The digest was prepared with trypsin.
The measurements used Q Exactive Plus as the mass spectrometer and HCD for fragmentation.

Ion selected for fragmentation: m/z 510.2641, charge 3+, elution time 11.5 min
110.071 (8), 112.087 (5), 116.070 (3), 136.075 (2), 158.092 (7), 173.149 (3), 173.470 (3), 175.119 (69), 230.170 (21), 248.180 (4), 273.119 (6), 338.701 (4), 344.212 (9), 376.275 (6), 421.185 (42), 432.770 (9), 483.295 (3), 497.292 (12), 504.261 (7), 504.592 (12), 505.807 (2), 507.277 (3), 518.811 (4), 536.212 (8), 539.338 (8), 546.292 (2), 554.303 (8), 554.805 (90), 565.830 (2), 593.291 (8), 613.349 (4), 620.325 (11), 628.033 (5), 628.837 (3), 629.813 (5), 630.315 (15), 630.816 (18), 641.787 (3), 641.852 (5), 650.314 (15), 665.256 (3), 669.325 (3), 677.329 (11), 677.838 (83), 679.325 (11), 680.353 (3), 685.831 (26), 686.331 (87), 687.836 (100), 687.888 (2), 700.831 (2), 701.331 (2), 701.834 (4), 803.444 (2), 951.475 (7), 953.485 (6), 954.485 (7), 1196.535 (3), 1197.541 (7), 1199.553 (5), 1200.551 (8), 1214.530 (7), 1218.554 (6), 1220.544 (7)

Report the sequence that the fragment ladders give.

Neutral mass 1527.770 Da (precursor m/z 510.2641, 3+).

y series, read from the C-terminus, starting from water plus a proton (19.018):
y1 175.119: +156.101 = R
y3 421.185: +246.066 = a gap that may be D + M (this step gives no order)
y4 536.212: +115.027 = D
y5 665.256: +129.044 = E
Last y ion to MH+: 863.52 = a gap of unknown composition

b ladder (N-terminus first), start = proton (1.007):
b1 344.212: +343.205 = N with the terminal +229.16
b2 507.277: +163.065 = Y

Given the precursor mass, the b ion at 507.277 and the y ion at 665.256 break bonds that are 357.25 apart: K(+229.16)

These singly charged ions give only part of the sequence: [TMT6plex]-NYK[TMT6plex]ED<246.066>R.

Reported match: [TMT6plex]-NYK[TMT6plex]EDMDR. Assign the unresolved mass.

246.066: MD, 246.067 by calculation
Its calculated mass is 1527.776 Da, and the precursor gives 1527.770.

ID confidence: almost certain, 99%
Peaks accounted for:
112.09 R-NH3 immonium
136.08 Y immonium
158.09 y(1)-NH3
175.12 y(1)
230.17 tag ion
273.12 y(2)-NH3
344.21 b(1)
421.19 y(3)
432.77 b(3)^2+
497.29 b(4)^2+
504.26 parent-H2O^3+
504.59 parent-NH3^3+
507.28 b(2)
536.21 y(4)
546.29 b(5)-NH3^2+
554.81 b(5)^2+
593.29 y(7)^2+
620.33 b(6)^2+
665.26 y(5)
669.33 b(7)-NH3^2+
677.84 b(7)^2+